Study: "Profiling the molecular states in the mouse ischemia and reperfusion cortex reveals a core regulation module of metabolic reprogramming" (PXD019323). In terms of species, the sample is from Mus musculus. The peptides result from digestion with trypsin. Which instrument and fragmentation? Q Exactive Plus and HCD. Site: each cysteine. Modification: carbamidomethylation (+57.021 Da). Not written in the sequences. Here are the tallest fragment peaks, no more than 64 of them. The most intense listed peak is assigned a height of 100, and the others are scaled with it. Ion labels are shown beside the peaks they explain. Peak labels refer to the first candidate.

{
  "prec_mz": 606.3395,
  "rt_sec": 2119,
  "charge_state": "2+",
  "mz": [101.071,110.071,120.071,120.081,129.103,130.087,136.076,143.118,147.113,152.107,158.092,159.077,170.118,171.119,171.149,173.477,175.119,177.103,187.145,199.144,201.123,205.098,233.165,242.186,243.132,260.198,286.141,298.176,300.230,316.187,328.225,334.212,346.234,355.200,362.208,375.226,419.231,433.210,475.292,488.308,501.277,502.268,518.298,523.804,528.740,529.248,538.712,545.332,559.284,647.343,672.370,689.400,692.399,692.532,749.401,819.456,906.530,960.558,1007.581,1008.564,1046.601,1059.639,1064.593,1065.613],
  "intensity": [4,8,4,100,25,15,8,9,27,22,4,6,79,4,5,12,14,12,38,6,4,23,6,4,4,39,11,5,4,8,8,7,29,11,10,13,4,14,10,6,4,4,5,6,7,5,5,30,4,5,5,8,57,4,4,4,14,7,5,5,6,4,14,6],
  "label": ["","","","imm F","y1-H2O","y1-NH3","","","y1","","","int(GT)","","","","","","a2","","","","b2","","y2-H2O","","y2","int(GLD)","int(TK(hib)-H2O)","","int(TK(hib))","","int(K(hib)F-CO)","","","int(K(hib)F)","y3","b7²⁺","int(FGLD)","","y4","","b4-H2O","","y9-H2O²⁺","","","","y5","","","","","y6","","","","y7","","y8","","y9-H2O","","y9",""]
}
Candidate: FGTK(hib)FGLDLK (prob. 90%)
Modified residues: hydroxyisobutyrylation on K4
Intensity explained: 55%
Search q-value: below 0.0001
Protein: 3-ketoacyl-CoA thiolase, mitochondrial (Acaa2, Q8BWT1)
Residues: 134-143
Precursor neutral mass: 1210.664 Da